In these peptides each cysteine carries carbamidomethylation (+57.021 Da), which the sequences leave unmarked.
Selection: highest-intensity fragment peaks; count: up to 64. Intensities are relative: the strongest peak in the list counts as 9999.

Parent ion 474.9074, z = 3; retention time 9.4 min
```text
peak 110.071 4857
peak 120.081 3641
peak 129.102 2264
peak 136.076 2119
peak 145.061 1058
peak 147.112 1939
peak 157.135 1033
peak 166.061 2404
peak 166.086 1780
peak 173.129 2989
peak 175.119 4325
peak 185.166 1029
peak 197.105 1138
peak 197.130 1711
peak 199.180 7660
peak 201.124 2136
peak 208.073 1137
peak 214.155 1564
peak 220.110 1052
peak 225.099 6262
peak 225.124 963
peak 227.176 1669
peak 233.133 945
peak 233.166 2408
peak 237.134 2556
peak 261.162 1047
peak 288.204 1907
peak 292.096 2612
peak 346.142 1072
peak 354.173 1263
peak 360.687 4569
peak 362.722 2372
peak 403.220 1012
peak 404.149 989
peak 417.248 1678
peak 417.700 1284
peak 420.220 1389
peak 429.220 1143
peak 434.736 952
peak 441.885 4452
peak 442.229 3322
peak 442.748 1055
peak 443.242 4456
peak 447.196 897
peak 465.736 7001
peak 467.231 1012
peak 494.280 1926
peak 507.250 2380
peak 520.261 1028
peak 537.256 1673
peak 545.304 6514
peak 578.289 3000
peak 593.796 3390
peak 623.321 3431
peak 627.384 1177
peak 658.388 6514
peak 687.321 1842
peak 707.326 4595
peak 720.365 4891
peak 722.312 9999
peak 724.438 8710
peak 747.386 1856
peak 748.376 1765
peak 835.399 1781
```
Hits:
#1 VHLSEHPEVYGR	0.99
Modified residues: none; Monoisotopic mass: 1421.7052 Da; Intensity explained: 23%; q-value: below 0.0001; Neutral mass: 1421.700 Da
Explained peaks:
y6	720.365
H immonium	110.071
y6(2+)	360.687
y11(3+)	441.885
y1	175.119
y5	623.321
y10(2+)	593.796
b2	237.134
Y immonium	136.076
y4	494.280
y9(2+)	537.256
y7(2+)	429.220

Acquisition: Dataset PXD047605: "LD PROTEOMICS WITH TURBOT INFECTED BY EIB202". Taxonomy: Scophthalmus maximus. The sample: material: liver lipid droplets; time: 48 hours post-injection; treatment: PBS injection (control). The peptides come from proteins digested with trypsin. The spectra come from Q Exactive HF, and fragmentation was by HCD.